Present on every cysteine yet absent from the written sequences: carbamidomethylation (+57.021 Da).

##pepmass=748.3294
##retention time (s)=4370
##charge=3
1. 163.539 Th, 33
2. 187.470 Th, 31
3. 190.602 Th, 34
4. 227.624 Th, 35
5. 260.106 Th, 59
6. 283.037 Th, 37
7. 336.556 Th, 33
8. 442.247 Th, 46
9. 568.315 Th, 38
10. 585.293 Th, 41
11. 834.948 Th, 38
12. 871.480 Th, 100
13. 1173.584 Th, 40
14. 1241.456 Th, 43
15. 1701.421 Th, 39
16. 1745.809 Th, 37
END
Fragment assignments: 871.480: y8 | 260.106: b2 | 1241.456: b11 | 1173.584: y11 | 568.315: y5
Best hit: VCECYGATEGNMGFVNHIGK (fairly confident, 90%)
Mods: only the fixed ones | Elemental formula: C94H143N27O31S3 | Monoisotopic mass: 2241.9605 Da | Intensity explained: 41% | Source protein: long-chain-fatty-acid--CoA ligase (LOC115579707, A0A671Y3E7) | Location: 372-391 | Protein's organism: Sparus aurata | Measured neutral mass: 2241.966 Da

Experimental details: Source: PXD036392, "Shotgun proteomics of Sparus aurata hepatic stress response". The sample under study is from Sparus aurata. Conditions of this sample: material: liver; trial: net handling; time: 45 days. Peptides were produced with trypsin as the protease. The instrument was Q Exactive.